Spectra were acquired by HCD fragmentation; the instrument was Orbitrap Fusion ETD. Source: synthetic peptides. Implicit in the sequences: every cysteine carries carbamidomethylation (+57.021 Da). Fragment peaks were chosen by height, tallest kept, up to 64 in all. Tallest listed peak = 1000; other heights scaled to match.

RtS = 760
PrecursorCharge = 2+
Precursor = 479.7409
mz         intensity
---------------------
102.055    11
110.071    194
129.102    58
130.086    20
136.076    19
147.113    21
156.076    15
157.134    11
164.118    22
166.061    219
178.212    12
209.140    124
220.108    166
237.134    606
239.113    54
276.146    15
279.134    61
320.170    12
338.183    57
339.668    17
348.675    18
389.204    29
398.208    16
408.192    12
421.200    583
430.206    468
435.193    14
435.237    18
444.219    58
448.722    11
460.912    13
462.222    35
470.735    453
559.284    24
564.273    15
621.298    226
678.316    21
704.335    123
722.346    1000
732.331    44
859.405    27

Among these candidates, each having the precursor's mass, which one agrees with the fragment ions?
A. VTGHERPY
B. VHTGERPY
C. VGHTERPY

The peptide is VHTGERPY (B). Matches (b and y ions) = 6 for A, 10 for B and 6 for C.

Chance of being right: 0.99
Labelled peaks:
102.055  immonium E
110.071  immonium H
136.076  immonium Y
209.140  a2
237.134  b2
239.113  internal-HT
279.134  y2
320.170  b3-H2O
338.183  b3
389.204  b7++
421.200  y7-H2O++
430.206  y7++
435.237  y3
444.219  internal-TGER
470.735  precursor-H2O++
564.273  y4
621.298  y5
704.335  y6-H2O
722.346  y6
859.405  y7